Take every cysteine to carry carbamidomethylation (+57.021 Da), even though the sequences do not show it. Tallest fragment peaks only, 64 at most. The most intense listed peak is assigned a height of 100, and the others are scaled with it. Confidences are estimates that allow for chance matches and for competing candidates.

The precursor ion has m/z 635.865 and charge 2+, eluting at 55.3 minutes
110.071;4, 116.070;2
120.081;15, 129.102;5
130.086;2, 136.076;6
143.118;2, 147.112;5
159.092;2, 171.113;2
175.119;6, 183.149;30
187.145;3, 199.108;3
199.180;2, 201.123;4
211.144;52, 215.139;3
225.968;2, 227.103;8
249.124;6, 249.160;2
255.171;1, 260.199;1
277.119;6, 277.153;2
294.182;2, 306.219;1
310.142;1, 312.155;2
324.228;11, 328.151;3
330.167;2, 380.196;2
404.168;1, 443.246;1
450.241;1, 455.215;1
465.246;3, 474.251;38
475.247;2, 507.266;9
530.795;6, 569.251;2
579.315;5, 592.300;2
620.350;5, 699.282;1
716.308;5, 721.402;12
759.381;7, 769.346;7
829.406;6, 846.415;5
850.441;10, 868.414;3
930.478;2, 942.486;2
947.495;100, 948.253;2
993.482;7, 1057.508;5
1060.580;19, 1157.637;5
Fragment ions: 175.119 y1, 450.241 y4, 507.266 y5, 620.350 y6, 721.402 y7, 850.441 y8, 947.495 y9, 474.251 y9(2+), 1060.580 y10, 530.795 y10(2+), 1157.637 y11, 579.315 y11(2+), 211.144 b2, 324.228 b3, 930.478 y9-NH3, 465.246 y9-H2O(2+), 306.219 b3-H2O, 183.149 a2, 143.118 internal-IG-CO, 171.113 internal-IG, 187.145 internal-TI-CO, 199.108 internal-PE-CO, 215.139 internal-TI, 227.103 internal-PE, 310.142 internal-PET-H2O, 328.151 internal-PET, 120.081 imm(F)
Peptide matches:
- LPLPETIGGFAR [99%]
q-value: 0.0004
Source protein: CDGSH iron-sulfur domain-containing protein 2 (CISD2, A0A2U9BNW0)
Residues whose order the peaks leave open: G9-A11

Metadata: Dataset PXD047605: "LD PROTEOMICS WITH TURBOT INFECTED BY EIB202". The material is from Scophthalmus maximus. Experimental condition: material: liver lipid droplets; time: 48 hours post-injection; treatment: PBS injection (control). Protein cleavage by trypsin. Spectra were acquired by HCD fragmentation; the instrument was Q Exactive HF.